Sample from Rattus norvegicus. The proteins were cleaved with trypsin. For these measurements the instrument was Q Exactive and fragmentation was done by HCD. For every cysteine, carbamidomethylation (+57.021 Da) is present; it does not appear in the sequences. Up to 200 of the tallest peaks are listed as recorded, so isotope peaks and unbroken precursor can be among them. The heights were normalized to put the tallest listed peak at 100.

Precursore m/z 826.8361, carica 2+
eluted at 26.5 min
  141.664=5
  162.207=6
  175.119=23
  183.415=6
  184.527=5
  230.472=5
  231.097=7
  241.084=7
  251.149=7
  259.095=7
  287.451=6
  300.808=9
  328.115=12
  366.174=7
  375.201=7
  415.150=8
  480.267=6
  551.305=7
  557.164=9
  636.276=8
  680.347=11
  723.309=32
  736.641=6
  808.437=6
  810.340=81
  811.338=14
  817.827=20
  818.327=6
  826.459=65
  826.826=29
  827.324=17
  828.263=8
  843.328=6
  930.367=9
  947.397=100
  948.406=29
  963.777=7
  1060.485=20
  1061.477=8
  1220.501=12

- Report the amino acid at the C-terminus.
  R, that is, arginine.

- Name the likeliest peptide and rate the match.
  EESSCIHSSCTAER
Confidence: 99%

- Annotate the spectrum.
  175.119 y1, 231.097 a2, 241.084 b2-H2O, 251.149 internal IH, 259.095 b2, 328.115 b3-H2O, 375.201 y3, 415.150 b4-H2O, 636.276 y5, 723.309 y6, 810.340 y7, 811.338 y7 isotope, 817.827 prec-H2O++, 818.327 prec-H2O++ isotope, 843.328 b7, 930.367 b8, 947.397 y8, 948.406 y8 isotope, 1060.485 y9, 1220.501 y10